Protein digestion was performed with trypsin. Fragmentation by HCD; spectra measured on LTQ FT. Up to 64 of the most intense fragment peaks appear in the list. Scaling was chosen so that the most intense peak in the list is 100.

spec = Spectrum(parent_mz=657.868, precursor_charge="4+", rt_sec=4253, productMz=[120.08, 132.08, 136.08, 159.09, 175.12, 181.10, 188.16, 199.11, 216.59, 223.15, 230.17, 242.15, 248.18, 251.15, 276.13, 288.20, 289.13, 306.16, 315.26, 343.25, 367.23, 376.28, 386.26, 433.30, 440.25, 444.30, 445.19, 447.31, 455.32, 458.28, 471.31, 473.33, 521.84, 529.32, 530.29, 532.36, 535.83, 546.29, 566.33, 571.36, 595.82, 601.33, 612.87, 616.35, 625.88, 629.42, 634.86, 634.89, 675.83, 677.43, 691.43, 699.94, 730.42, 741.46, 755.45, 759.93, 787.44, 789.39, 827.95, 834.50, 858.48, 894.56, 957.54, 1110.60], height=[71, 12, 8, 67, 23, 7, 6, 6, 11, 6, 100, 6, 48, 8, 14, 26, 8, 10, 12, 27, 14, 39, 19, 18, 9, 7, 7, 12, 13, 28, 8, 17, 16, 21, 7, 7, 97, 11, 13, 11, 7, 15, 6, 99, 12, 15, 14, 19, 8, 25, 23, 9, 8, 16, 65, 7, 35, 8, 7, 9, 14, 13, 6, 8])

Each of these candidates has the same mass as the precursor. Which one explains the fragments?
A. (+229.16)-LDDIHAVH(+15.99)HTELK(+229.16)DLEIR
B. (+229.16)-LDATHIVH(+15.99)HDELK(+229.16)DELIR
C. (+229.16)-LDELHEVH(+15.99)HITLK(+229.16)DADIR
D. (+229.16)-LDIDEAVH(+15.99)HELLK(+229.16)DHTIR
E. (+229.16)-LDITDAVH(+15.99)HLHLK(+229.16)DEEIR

E.

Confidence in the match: probable, 85%
Annotation: 175.12 = y1 | 288.20 = y2 | 546.29 = y4 | 566.33 = y7²⁺ | 634.86 = y8²⁺ | 759.93 = y10²⁺ | 343.25 = b1 | 458.28 = b2 | 571.36 = b3 | 787.44 = b5 | 858.48 = b6 | 957.54 = b7 | 1110.60 = b8 | 827.95 = y11-NH3²⁺ | 315.26 = a1 | 230.17 = tag ion